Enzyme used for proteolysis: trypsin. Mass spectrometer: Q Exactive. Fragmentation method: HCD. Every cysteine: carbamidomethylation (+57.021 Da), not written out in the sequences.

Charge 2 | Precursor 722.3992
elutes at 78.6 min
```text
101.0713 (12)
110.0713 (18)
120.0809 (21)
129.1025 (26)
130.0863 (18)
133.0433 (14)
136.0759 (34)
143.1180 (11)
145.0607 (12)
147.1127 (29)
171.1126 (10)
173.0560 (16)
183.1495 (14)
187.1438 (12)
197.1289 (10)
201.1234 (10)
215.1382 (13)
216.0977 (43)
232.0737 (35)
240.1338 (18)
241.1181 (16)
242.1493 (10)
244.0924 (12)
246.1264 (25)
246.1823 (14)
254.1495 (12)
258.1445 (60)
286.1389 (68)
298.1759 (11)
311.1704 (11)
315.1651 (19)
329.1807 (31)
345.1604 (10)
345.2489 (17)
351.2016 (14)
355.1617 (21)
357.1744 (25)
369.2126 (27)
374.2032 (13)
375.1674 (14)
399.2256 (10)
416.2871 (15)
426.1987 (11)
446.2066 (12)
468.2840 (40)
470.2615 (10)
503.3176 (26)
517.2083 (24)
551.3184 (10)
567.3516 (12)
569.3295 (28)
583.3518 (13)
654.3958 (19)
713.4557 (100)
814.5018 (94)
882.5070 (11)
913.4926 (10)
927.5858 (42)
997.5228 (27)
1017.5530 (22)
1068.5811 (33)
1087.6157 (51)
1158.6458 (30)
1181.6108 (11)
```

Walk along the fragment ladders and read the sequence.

Neutral mass 1442.784 Da (precursor m/z 722.3992, 2+).

Here is the y series, read from the C-terminus and starting from water plus a proton (19.018):
y1 147.1127: +128.0949 = K
y2 246.1823: +99.0696 = V
y3 345.2489: +99.0666 = V
y4 416.2871: +71.0382 = A
y5 503.3176: +87.0305 = S
y7 713.4557: +210.1381 = a gap that fits L/I + P (order open)
y8 814.5018: +101.0461 = T
y9 927.5858: +113.0840 = L/I
y10 1087.6157: +160.0299 = C(+57.02)
y11 1158.6458: +71.0301 = A
The gap from the last y ion to the whole peptide (MH+) is 285.15, which corresponds to a gap that fits E + R, or V + W (order open)

b series read N-terminus first; origin at a proton (1.007):
b2 173.0560: +172.0487 = a gap that fits D + G (order open)
b3 286.1389: +113.0829 = L/I
b4 357.1744: +71.0355 = A
b5 517.2083: +160.0339 = C(+57.02)

So far the sequence reads [172.0487]LACLT[210.1381]SAVVK, with masses in place of the unread parts. I and L are not distinguished.

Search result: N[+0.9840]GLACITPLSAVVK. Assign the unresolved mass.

172.0487: N[+0.9840]G, 172.048 by calculation
210.1381: PL, 210.137 by calculation
The whole peptide comes to 1442.780 Da, against 1442.784 measured.

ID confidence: near certain
Assigned peaks:
147.1127 y1+
246.1823 y2+
345.2489 y3+
416.2871 y4+
503.3176 y5+
713.4557 y7+
814.5018 y8+
927.5858 y9+
1087.6157 y10+
1158.6458 y11+
173.0560 b2+
286.1389 b3+
357.1744 b4+
517.2083 b5+
129.1025 y1-H2O+
130.0863 y1-NH3+
145.0607 a2+
258.1445 a3+
329.1807 a4+
143.1180 internal GL-CO
171.1126 internal GL
187.1438 internal IT-CO
197.1289 internal IT-H2O
201.1234 internal LS
215.1382 internal IT
232.0737 internal AC
242.1493 internal GLA
298.1759 internal PLS
345.1604 internal LAC
369.2126 internal PLSA
375.1674 internal CIT
399.2256 internal TPLS
446.2066 internal ACIT
468.2840 internal PLSAV
567.3516 internal PLSAVV
133.0433 immonium C(cam)